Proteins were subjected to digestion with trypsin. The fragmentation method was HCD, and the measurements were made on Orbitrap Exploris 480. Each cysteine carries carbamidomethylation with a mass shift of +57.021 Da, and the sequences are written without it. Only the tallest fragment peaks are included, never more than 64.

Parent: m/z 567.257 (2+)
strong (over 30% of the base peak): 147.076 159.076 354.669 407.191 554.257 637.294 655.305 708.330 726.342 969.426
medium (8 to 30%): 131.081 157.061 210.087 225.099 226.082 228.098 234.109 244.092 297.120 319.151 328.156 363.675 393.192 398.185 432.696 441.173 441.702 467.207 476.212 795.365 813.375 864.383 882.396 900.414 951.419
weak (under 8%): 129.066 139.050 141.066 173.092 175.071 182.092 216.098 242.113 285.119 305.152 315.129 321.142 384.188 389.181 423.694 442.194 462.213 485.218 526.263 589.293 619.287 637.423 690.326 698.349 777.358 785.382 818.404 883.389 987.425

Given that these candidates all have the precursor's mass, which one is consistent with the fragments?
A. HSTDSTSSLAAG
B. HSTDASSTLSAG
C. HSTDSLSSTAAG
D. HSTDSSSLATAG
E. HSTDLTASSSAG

Answer: E, HSTDLTASSSAG. Matched b and y ions stand at 5 for A, 6 for B, 5 for C, 4 for D and 13 for E.

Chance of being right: 0.99
Peak labels: {"129.066": "y2-H2O", "131.081": "int(AS-CO)", "141.066": "int(AS-H2O)", "147.076": "y2", "157.061": "int(SS-H2O)", "159.076": "int(AS)", "173.092": "int(TA)", "175.071": "int(SS)", "216.098": "y3-H2O", "225.099": "b2", "234.109": "y3", "319.151": "b6-H2O^2+", "321.142": "y4", "328.156": "b6^2+", "354.669": "b7-H2O^2+", "363.675": "b7^2+", "398.185": "b8-H2O^2+", "407.191": "b8^2+", "441.173": "b4", "441.702": "b9-H2O^2+", "485.218": "b10-H2O^2+", "526.263": "a5", "554.257": "b5", "637.294": "b6-H2O", "655.305": "b6", "698.349": "a7", "708.330": "b7-H2O", "726.342": "b7", "785.382": "a8", "795.365": "b8-H2O", "813.375": "b8", "882.396": "b9-H2O", "900.414": "b9", "969.426": "b10-H2O"}